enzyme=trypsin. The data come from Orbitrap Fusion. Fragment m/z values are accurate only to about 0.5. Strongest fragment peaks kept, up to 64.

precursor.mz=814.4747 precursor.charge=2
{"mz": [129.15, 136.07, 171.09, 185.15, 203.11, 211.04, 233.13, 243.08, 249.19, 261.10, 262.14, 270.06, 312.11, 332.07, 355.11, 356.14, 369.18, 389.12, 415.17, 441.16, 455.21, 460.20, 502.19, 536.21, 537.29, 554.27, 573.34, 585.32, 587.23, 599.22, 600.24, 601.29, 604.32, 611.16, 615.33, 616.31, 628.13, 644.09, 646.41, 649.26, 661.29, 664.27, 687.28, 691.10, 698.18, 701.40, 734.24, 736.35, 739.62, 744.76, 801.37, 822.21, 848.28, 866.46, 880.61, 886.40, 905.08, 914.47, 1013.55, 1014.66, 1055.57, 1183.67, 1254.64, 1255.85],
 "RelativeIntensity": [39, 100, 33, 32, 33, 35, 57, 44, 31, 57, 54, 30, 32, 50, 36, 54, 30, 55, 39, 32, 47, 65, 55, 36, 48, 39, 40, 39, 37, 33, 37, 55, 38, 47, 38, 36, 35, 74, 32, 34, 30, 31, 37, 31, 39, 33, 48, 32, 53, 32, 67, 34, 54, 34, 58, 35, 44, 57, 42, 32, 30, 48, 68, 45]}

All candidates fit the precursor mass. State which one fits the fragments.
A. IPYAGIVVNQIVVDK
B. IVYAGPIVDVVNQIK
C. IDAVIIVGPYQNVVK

Choice A, IPYAGIVVNQIVVDK. For the b and y ions, the match counts are 13 for A, 3 for B and 3 for C.

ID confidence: very strong
Fragment ions:
| m/z | ion |
|---|---|
| 136.07 | immonium Y |
| 211.04 | b2 |
| 356.14 | b3-H2O |
| 460.20 | y4 |
| 502.19 | b5 |
| 573.34 | y5 |
| 615.33 | b6 |
| 701.40 | y6 |
| 914.47 | y8 |
| 1013.55 | y9 |
| 1014.66 | y9 13C |
| 1055.57 | b10 |
| 1183.67 | y11 |
| 1254.64 | y12 |